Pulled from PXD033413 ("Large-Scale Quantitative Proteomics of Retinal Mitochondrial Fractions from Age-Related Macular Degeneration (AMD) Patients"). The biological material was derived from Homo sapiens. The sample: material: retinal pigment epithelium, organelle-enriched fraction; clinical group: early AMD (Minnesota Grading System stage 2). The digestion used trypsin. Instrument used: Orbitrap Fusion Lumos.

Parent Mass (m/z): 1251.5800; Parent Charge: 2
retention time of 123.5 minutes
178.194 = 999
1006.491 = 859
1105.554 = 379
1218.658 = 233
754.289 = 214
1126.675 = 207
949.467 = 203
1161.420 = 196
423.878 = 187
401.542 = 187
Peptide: VTGDEWGDNYFLVGPYTEQGVR, 0.60
Measured neutral mass: 2501.145 Da
Ions assigned: y8 at 949.467 | y9 at 1006.491 | y10 at 1105.554 | y11 at 1218.658